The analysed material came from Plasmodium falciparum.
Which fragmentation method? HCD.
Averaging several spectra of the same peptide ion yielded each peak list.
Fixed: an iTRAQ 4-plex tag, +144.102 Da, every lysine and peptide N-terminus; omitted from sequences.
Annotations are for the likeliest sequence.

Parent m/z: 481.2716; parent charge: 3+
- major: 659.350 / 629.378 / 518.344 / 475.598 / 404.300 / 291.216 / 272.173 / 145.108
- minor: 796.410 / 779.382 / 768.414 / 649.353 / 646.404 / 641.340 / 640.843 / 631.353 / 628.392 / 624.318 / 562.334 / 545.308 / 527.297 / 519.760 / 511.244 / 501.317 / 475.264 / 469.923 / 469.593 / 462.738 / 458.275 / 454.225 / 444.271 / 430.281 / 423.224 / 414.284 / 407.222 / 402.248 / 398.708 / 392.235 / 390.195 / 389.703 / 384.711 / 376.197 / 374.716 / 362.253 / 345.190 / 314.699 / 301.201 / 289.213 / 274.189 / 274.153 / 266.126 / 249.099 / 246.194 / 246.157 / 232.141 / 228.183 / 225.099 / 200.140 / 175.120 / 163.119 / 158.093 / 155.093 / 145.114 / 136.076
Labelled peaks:
| m/z | ion |
|---|---|
| 291.22 | y1 +K |
| 404.30 | y2 +I |
| 518.34 | y3 +N |
| 646.40 | y4 +Q |
| 392.24 | y5^2 +H |
| 274.15 | b1 +E |
| 345.19 | b2 +A |
| 458.28 | b3 +L |
| 545.31 | b4 +S |
| 659.35 | b5 +N |
| 796.41 | b6 +H |
| 398.71 | b6^2 |
| 462.74 | b7^2 +Q |
| 519.76 | b8^2 +N |
| 274.19 | y1-NH3 |
| 501.32 | y3-NH3 |
| 628.39 | y4-H2O |
| 629.38 | y4-NH3 |
| 527.30 | b4-H2O |
| 641.34 | b5-H2O |
| 779.38 | b6-NH3 |
| 389.70 | b6-H2O^2 |
| 390.20 | b6-NH3^2 |
| 454.23 | b7-NH3^2 |
| 511.24 | b8-NH3^2 |
| 246.16 | a1 |
| 430.28 | a3 |
| 631.35 | a5 |
| 768.41 | a6 |
| 475.60 | p-NH3^3 |
| 266.13 | internal HQ |
| 145.11 | cleaved tag |
Assignment: EALSNHQNIK 0.99
Modifications: only the fixed ones
Monoisotopic mass: 1440.7929 Da
Matched intensity: 63%
Backbone bonds with an ion: 9 of 9
Residues the ladder does not order: none